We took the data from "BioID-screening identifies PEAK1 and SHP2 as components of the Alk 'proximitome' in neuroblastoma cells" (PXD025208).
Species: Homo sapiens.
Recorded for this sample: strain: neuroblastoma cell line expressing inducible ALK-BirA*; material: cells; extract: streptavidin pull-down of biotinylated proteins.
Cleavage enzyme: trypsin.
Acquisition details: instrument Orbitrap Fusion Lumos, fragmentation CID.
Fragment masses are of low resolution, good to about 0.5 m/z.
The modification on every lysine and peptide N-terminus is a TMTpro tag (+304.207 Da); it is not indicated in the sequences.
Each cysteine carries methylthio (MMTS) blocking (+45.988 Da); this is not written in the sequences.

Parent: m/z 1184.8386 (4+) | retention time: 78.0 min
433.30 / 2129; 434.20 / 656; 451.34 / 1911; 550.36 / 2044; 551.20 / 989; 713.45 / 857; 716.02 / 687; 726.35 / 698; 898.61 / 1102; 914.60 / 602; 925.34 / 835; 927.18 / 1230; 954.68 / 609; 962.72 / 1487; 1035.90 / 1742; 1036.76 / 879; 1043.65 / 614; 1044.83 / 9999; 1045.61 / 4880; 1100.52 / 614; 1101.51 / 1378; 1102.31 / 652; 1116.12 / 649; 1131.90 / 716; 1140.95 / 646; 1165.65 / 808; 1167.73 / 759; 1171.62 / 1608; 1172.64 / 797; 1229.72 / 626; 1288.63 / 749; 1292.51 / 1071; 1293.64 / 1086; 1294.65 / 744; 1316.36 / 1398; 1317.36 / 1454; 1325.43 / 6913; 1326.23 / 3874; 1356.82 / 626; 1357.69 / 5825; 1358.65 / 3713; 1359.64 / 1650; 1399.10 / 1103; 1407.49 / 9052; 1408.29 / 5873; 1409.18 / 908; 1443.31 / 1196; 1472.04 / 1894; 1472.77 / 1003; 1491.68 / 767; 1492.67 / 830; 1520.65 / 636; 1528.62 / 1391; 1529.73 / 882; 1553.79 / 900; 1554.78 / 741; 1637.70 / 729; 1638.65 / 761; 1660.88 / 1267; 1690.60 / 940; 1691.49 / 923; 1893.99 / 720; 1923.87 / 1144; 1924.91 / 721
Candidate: QPPGSEEAAGEPVQNGAPEEEQLPPESSYSLLAENSYVK [fairly confident]
Modified residues: only the fixed ones; Cleavages seen: 17 of 38; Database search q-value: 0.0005; Species: Homo sapiens; Observed mass: 4735.325 Da
Peak labels: 451.34 is y1, 550.36 is y2, 713.45 is y3, 914.60 is y5, 1043.65 is y6, 1893.99 is y14, 1044.83 is y16(2+), 1229.72 is y19(2+), 1407.49 is y22(2+), 1528.62 is y25(2+), 1690.60 is y28(2+), 433.30 is b1, 1100.52 is b8, 1171.62 is b9, 1357.69 is b11, 1553.79 is b13, 898.61 is b15(2+), 927.18 is b16(2+), 1923.87 is b17, 962.72 is b17(2+), 1325.43 is b23(2+), 1660.88 is y12-NH3, 1316.36 is b23-H2O(2+), 434.20 is b1 M+1, 551.20 is y2 M+1, 1172.64 is b9 M+1, 1554.78 is b13 M+1, 1924.91 is b17 M+1